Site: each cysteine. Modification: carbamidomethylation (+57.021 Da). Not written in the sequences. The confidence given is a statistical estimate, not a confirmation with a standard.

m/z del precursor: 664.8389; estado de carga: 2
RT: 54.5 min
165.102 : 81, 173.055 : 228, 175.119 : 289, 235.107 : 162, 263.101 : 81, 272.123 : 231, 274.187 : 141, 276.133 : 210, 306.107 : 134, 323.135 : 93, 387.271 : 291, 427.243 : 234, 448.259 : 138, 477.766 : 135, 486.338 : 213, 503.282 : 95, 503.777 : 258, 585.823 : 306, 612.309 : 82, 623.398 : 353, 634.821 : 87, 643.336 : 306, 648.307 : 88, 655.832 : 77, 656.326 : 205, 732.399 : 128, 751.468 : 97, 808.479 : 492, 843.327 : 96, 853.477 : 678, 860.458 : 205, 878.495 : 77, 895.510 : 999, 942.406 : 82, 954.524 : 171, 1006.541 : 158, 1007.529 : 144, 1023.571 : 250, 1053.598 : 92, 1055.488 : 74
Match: (carb)-DFQSGQHVIVR, near certain
Monoisotopic mass: 1327.6633 Da
Intensity explained: 58%
Bonds covered: 9 of 10
From protein: Vesicle-fusing ATPase (NSF, P46459)
Location: 28-38
Organism: Homo sapiens
Measured neutral mass: 1327.663 Da
Peaks accounted for:
y1: 175.119
y2: 274.187
int FQ: 276.133
b2: 306.107
y3: 387.271
y8++: 448.259
y4: 486.338
y9-H2O++: 503.282
y9-NH3++: 503.777
y10++: 585.823
y5: 623.398
precursor-H2O++: 655.832
precursor-NH3++: 656.326
y7: 808.479
y8: 895.510
b8: 942.406
y9-NH3: 1006.541
y9: 1023.571
b9: 1055.488

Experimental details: Sample source (organism): Homo sapiens. The sample: strain: NB4; material: cells; medium: RPMI-1640; method: label-free nanoLC-MS/MS, Q Exactive, Top10 HCD. The protein sample was treated with trypsin for digestion. The fragmentation method was HCD.